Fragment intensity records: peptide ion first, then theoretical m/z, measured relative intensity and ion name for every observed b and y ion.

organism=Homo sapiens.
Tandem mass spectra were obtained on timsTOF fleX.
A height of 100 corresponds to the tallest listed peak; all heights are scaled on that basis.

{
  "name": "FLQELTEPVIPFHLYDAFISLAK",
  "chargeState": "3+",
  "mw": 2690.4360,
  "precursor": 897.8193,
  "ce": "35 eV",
  "mzs": [261.160,389.218,418.266,518.261,631.345,639.348,678.419,732.393,761.409,861.435,864.483,916.011,972.001,980.533,1007.520,1027.546,1031.056,1057.556,1087.598,1152.120,1170.641,1216.149],
  "intensities": [47,42,39,15,84,49,65,45,78,48,53,100,55,43,27,39,60,31,18,52,41,37],
  "ion": ["b2","b3","y4","b4","b5","y11++","y6","b6","y13++","b7","y8","y16++","b16++","y17++","b17++","y9","y18++","b9","y19++","y20++","b10","y21++"]
}

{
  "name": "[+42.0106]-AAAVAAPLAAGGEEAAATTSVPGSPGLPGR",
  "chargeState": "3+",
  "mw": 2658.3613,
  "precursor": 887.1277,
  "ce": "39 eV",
  "mzs": [256.129,329.193,355.198,426.235,497.272,594.325,596.352,778.446,837.458,849.483,905.950,906.504,936.526,1082.056,1117.574,1124.606,1225.654],
  "intensities": [33,27,50,100,47,14,42,36,27,25,32,12,22,56,74,26,22],
  "ion": ["b3","y3","b4","b5","b6","b7","y6","b9","y9","b10","y20++","b11","y10","y24++","y25++","y12","y13"]
}

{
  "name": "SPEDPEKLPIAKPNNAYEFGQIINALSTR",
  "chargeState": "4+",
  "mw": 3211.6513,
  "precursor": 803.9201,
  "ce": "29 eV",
  "mzs": [363.199,476.283,661.363,774.447,887.531,993.489,1099.542,1163.571],
  "intensities": [31,37,39,22,37,47,18,100],
  "ion": ["y3","y4","y6","y7","y8","b9","b20++","b21++"]
}

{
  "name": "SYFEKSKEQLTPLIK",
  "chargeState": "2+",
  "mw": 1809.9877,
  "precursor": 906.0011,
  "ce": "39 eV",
  "mzs": [470.334,527.214,571.381,655.309,870.436,1069.662,1127.537,1240.621,1560.900],
  "intensities": [31,31,38,49,95,100,86,72,39],
  "ion": ["y4","b4","y5","b5","b7","y9","b9","b10","y13"]
}